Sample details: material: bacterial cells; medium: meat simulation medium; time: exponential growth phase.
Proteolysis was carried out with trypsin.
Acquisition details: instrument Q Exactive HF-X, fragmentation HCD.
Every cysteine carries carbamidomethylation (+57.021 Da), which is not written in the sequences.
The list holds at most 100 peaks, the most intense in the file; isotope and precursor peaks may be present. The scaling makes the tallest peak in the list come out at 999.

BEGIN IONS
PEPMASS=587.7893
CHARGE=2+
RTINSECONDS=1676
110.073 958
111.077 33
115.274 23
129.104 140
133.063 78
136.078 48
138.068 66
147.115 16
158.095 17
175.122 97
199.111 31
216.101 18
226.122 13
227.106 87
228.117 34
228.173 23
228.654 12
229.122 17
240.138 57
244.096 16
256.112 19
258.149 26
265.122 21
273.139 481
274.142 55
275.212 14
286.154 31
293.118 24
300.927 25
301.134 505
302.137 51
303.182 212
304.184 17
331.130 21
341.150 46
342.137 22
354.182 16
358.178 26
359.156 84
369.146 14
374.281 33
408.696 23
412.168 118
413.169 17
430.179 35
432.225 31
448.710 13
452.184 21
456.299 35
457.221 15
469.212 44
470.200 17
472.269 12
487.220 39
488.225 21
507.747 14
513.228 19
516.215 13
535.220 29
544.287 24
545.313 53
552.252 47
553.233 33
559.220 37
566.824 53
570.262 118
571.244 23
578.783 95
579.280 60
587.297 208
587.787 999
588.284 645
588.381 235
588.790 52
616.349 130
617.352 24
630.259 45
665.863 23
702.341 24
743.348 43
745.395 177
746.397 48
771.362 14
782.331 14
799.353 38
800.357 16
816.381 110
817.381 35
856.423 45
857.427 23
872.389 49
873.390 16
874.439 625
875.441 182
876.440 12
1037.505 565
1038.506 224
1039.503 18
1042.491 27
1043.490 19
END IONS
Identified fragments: 175.122 [y1 +R], 303.182 [y2 +Q], 432.225 [y3 +E], 545.313 [y4 +L], 616.349 [y5 +A], 745.395 [y6 +E], 874.439 [y7 +E], 1037.505 [y8 +Y], 301.134 [b2 +HY], 430.179 [b3 +E], 559.220 [b4 +E], 630.259 [b5 +A], 743.348 [b6 +L], 872.389 [b7 +E], 158.095 [y1-NH3], 286.154 [y2-NH3], 856.423 [y7-H2O], 412.168 [b3-H2O], 273.139 [a2], 578.783 [precursor-H2O++], 587.787 [precursor++], 265.122 [int. YE-CO], 293.118 [int. YE], 110.073 [immonium H], 136.078 [immonium Y], 111.077 [immonium H isotope], 274.142 [a2 isotope], 302.137 [b2 isotope], 304.184 [y2 isotope], 413.169 [b3-H2O isotope], 579.280 [precursor-H2O++ isotope], 588.284 [precursor++ isotope], 588.790 [precursor++ 2nd isotope], 617.352 [y5 isotope], 746.397 [y6 isotope], 857.427 [y7-H2O isotope], 873.390 [b7 isotope], 875.441 [y7 isotope], 876.440 [y7 2nd isotope], 1038.506 [y8 isotope], 1039.503 [y8 2nd isotope]
Top candidate: HYEEALEQR, probability 99%
Mass error: +19.2 ppm | Intensity explained: 75% | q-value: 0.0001 | Measured neutral mass: 1173.564 Da